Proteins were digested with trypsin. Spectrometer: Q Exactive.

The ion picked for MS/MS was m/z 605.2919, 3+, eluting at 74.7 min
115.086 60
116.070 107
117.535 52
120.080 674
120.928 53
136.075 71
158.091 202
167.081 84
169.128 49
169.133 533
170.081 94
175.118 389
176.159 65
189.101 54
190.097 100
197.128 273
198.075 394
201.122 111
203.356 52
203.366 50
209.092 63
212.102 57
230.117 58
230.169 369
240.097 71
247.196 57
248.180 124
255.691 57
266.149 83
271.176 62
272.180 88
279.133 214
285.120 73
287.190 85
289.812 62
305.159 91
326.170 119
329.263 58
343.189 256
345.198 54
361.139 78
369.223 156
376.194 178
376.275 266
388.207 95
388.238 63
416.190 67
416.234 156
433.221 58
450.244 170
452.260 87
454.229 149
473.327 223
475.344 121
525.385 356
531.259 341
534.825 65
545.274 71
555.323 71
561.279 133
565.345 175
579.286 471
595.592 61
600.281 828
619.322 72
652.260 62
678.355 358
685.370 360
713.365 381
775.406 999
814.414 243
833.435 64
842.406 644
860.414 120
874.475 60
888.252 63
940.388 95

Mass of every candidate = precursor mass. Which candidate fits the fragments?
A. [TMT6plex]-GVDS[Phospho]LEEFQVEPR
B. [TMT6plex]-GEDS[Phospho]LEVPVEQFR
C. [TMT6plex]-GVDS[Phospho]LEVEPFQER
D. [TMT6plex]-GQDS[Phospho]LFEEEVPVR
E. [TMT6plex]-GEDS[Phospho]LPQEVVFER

Choice B ([TMT6plex]-GEDS[Phospho]LEVPVEQFR).

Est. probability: 0.99
Identified fragments: 175.12 -> y1, 450.24 -> y3, 579.29 -> y4, 678.36 -> y5, 775.41 -> y6, 388.21 -> y6^2+, 874.48 -> y7, 287.19 -> b1, 416.23 -> b2, 531.26 -> b3, 940.39 -> b6, 158.09 -> y1-NH3, 305.16 -> y2-NH3, 433.22 -> y3-NH3, 561.28 -> y4-H2O, 600.28 -> b4-H3PO4, 713.37 -> b5-H3PO4, 842.41 -> b6-H3PO4, 388.24 -> a2, 169.13 -> internal VP-CO, 197.13 -> internal VP, 326.17 -> internal EVP, 454.23 -> internal PVEQ, 120.08 -> imm F, 230.17 -> intact tag